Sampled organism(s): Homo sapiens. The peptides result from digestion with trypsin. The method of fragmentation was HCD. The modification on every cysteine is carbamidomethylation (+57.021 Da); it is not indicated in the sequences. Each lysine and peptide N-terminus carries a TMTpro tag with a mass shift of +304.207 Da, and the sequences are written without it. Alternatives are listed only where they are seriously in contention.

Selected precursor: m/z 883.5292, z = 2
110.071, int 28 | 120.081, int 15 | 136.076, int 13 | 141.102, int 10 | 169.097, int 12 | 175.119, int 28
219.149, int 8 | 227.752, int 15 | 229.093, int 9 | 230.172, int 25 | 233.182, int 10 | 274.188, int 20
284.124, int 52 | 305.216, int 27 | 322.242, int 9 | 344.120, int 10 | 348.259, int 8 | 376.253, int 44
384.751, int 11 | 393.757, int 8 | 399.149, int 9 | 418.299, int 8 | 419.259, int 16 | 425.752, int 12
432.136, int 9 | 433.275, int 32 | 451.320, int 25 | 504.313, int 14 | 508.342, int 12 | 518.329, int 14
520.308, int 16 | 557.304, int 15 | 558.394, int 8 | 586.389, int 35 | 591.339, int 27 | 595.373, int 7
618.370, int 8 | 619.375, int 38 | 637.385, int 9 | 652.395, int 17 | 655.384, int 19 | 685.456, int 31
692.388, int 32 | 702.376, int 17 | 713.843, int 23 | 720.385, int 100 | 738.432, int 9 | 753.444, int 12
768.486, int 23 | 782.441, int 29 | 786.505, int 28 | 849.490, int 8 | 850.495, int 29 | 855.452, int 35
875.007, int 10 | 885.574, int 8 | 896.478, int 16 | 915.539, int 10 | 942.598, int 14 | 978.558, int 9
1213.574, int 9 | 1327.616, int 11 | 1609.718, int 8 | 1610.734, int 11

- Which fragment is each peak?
  451.32 -> y1 +K, 637.39 -> y3 +GE, 738.43 -> y4 +T, 419.26 -> b1 +N, 518.33 -> b2 +V, 655.38 -> b3 +H, 915.54 -> b5 +LF, 619.38 -> y3-H2O, 875.01 -> precursor-NH3++, 110.07 -> imm H, 120.08 -> imm F, 305.22 -> cleaved tag

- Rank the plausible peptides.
  1) NVHLFITGEK 95%

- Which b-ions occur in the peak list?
  b1, b2, b3 and b5.

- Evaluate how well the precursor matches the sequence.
  The calculated m/z is 883.5265, so the error is +3.1 ppm.

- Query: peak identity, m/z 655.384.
  The annotation at m/z 655.384 is b3, which stands for the first 3 residues (NVH), charge 1+.

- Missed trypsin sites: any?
  No missed cleavages.